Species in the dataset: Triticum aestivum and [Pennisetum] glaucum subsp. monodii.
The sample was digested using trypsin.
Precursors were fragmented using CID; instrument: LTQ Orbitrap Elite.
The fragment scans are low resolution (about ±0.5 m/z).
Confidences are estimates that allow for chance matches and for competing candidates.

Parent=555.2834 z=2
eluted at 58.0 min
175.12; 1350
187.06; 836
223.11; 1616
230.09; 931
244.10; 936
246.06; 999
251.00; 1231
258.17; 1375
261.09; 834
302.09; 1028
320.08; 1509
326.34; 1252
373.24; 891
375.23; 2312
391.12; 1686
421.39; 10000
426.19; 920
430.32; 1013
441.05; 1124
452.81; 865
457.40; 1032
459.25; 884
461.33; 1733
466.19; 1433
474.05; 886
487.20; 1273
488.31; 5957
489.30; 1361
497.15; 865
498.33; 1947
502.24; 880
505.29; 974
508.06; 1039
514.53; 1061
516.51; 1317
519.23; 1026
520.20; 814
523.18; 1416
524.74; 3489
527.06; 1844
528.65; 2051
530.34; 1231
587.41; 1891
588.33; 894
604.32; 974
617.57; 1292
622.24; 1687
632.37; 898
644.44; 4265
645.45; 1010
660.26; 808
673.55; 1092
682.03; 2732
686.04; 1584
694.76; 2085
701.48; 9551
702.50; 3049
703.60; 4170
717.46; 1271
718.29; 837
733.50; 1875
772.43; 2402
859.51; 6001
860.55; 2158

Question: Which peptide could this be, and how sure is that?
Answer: YSSAGGVLEAR, probability 0.99

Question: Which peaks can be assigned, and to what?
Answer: 175.12 [y1]; 223.11 [a2]; 246.06 [y2]; 251.00 [b2]; 320.08 [b3-H2O]; 375.23 [y3]; 391.12 [b4-H2O]; 421.39 [y9-H2O^2+]; 430.32 [y9^2+]; 466.19 [b5]; 488.31 [y4]; 489.30 [y4 isotope]; 523.18 [b6]; 587.41 [y5]; 588.33 [y5 isotope]; 604.32 [b7-H2O]; 622.24 [b7]; 644.44 [y6]; 645.45 [y6 isotope]; 701.48 [y7]; 702.50 [y7 isotope]; 772.43 [y8]; 859.51 [y9]; 860.55 [y9 isotope]

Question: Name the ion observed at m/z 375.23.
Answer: What appears at m/z 375.23 is y3, namely the last 3 residues (EAR), charge 1+.